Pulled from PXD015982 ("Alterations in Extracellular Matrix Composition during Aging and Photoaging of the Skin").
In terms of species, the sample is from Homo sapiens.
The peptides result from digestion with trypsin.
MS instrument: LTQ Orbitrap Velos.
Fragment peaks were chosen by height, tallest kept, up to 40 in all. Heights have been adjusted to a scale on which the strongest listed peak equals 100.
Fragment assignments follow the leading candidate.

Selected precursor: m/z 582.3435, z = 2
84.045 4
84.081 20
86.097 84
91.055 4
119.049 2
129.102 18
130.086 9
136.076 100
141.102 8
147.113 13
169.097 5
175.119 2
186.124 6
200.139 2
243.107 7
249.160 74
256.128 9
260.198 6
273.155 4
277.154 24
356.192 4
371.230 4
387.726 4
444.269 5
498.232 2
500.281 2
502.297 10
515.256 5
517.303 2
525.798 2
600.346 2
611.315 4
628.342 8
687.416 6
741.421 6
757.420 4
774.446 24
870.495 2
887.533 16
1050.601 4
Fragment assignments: y1 (147.113) | y2 (260.198) | y4 (502.297) | y5 (687.416) | y6 (774.446) | y6++ (387.726) | y7 (887.533) | y7++ (444.269) | y8 (1050.601) | y8++ (525.798) | b2 (277.154) | y1-H2O (129.102) | y1-NH3 (130.086) | y3-NH3 (371.230) | y6-NH3 (757.420) | y7-NH3 (870.495) | b8-H2O++ (500.281) | a2 (249.160) | internal NQ (243.107) | internal SK(cam) (273.155) | internal NQL (356.192) | internal SK(cam)NQ (515.256) | Imm-Q-NH3 (84.045) | Imm-K-NH3 (84.081) | Imm-L/I (86.097) | Imm-Y (136.076)
ID: LYLSK(cam)NQLK (confidence 0.90)
Mods: carbamidomethylation on K5
Monoisotopic mass: 1162.6710 Da
Share of listed intensity explained: 88%
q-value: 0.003
Protein: Decorin (DCN, P07585)
Protein positions: 134-142
Taxon: Homo sapiens
Residues the ladder does not order: N6-Q7